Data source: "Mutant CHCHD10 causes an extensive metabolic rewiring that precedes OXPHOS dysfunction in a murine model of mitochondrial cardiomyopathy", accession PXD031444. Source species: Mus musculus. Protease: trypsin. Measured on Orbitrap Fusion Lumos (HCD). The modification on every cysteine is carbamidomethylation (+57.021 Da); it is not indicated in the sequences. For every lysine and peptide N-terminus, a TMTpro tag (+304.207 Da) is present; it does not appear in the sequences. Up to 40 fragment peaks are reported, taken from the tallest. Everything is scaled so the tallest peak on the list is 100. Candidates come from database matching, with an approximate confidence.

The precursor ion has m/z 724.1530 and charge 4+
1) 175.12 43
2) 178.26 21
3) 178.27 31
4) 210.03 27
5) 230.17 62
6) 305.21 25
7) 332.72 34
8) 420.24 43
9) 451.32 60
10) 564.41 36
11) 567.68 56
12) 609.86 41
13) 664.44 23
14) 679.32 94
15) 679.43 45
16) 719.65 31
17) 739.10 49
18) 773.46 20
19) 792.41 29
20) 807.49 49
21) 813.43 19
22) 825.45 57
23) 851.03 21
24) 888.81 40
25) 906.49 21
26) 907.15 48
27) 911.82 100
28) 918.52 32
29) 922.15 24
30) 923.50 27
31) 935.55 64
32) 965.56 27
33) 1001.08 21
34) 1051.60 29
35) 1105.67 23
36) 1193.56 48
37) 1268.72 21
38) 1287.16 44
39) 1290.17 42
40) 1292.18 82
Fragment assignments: y(1) (175.12), cleaved tag (305.21), y(3)^2+ (332.72), b(1) (420.24), y(10)^3+ (567.68), y(3) (664.44), b(4) (679.32), precursor-H2O^4+ (719.65), y(15)^3+ (739.10), b(5) (792.41), b(10)^2+ (813.43), y(18)^3+ (825.45), y(10)^2+ (851.03), b(18)^3+ (907.15), y(6)-NH3 (918.52), y(6) (935.55), y(12)^2+ (965.56), y(13)^2+ (1001.08), y(14)^2+ (1051.60), y(8) (1105.67), b(9) (1193.56), y(9) (1268.72)
Matches:
  DGSDITANDKYGLAAEGKR: confident, 99%
Formula: C106[13C]21H208N28[15N]6O41 | Precursor mass error: +2.3 ppm | Share of listed intensity explained: 52% | Backbone bonds with an ion: 11 of 18 | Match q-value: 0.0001 | Protein match: Myosin-binding protein C, cardiac-type (Mybpc3, O70468) | Species: Mus musculus